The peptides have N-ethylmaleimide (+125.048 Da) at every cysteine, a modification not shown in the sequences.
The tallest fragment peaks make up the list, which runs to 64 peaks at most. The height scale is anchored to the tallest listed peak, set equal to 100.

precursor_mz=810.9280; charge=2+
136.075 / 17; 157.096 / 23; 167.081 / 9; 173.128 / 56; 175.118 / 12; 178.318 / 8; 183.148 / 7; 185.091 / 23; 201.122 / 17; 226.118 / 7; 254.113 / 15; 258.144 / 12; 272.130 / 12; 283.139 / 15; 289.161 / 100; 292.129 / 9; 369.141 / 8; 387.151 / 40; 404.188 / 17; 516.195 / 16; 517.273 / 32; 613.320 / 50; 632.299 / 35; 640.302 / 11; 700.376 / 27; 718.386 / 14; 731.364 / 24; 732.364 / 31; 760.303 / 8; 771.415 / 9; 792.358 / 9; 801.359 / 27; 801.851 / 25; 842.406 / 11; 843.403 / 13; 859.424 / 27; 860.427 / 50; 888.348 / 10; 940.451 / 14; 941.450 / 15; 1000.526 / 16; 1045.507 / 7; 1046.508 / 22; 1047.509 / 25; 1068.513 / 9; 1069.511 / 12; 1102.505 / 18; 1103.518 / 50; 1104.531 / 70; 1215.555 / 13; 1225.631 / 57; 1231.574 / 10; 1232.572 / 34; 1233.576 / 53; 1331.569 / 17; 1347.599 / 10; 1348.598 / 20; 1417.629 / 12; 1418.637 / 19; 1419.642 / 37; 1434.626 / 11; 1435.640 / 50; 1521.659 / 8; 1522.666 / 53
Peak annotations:
175.12 → y1 +R
700.38 → y6
771.42 → y7 +A
1000.53 → y9 +TQ
1225.63 → y11 +PQ
613.32 → y11^2+
718.39 → y13^2+ +PL
283.14 → b3 +NAP
Likeliest peptide: NAPLPQTQAPPSFPR - 90%
Modified residues: none
Molecular formula: C73H113N21O21
Calculated mass: 1619.8420 Da
Error: -0.3 ppm
Intensity explained: 13%
Backbone bonds with an ion: 7 of 14
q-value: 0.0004
Residues whose order the peaks leave open: N1-A2, P5-Q6, T7-Q8, P10-P14

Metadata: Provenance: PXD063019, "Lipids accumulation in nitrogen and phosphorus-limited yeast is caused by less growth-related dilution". Species listed for the study: Yarrowia lipolytica and Rhodotorula toruloides. Conditions of this sample: strain: IFO0880; material: cells; method: label-free data-dependent acquisition, Orbitrap Fusion Lumos. Proteins were proteolysed with trypsin. The experiment used HCD for fragmentation.